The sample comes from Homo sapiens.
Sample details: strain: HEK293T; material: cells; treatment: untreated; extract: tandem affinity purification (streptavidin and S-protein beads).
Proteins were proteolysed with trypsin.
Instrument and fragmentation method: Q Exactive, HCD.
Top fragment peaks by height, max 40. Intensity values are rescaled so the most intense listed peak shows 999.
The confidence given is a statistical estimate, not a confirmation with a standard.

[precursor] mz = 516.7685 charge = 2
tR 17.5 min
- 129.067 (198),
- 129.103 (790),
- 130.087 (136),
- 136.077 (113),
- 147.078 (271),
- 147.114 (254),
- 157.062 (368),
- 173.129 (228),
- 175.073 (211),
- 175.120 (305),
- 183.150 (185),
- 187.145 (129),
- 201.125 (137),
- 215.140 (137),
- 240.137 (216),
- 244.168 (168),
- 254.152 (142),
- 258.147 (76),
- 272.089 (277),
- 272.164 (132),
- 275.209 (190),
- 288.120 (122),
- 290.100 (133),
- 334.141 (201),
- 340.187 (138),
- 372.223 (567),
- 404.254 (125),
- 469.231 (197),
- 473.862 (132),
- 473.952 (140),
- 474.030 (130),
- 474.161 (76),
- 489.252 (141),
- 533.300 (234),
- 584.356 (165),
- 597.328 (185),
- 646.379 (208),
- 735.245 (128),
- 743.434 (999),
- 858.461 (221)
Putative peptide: SSDPLEEKK (99%)
Precursor error: +8.7 ppm
Intensity explained: 63%
Cleavages seen: 7 of 8
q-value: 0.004
From protein: Structure-specific endonuclease subunit SLX4 (SLX4, Q8IY92)
Cleavage: one end was not made by the enzyme
Fragment annotation: 129.103: y1-H2O | 130.087: y1-NH3 | 147.078: a2 | 147.114: y1 | 157.062: b2-H2O | 175.073: b2 | 258.147: y4-H2O++ | 272.089: b3-H2O | 275.209: y2 | 290.100: b3 | 340.187: int PLE | 372.223: y6++ | 404.254: y3 | 469.231: int PLEE | 533.300: y4 | 597.328: int PLEEK | 646.379: y5 | 743.434: y6 | 858.461: y7